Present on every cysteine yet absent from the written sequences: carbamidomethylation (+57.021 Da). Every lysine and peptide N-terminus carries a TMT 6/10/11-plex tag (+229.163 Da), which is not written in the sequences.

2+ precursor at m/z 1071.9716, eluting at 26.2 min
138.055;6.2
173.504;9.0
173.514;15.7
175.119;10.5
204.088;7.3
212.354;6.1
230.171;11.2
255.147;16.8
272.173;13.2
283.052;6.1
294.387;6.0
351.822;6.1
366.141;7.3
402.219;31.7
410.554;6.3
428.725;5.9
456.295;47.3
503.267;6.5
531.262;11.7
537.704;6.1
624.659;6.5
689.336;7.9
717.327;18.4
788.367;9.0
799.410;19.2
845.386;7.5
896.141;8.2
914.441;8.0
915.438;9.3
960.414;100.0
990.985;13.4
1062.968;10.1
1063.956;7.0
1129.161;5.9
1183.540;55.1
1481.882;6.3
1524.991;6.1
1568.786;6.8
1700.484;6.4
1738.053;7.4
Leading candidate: GDEGEAGDPGDDNNDIAPR (prob. 0.99)
Modifications: only the fixed ones
Formula: C82[13C]4H132N25[15N]O38
Theoretical neutral mass: 2141.9300 Da
Precursor error: -0.6 ppm
Share of listed intensity explained: 71%
Bonds covered: 11 of 18
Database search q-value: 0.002
Observed mass: 2141.929 Da
Order taken from the database: G1-D2, G4-E5, P9-D11, N13-D15, I16-A17
Interpreted peaks: 175.119 is y1, 230.171 is cleaved tag, 255.147 is y2-NH3, 272.173 is y2, 402.219 is b2, 456.295 is y4, 503.267 is a3, 531.262 is b3, 689.336 is a5, 717.327 is b5, 788.367 is b6, 799.410 is y7, 845.386 is b7, 914.441 is y8, 915.438 is y8 isotope, 960.414 is b8, 1062.968 is precursor-H2O²⁺, 1183.540 is y11

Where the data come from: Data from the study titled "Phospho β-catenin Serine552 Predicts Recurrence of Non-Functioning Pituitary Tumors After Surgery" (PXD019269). This sample is of Homo sapiens origin. Sample conditions: material: pituitary tumour tissue; clinical group: non-functioning pituitary tumour; extract: TiO2 phosphopeptide enrichment; tmt channels: non-invasive/non-recurrent (126), invasive (127, 129), recurrent (130); fraction: bRPLC fraction 5. Proteins were cut into peptides with trypsin. The instrument was LTQ Orbitrap, and the fragmentation method was HCD.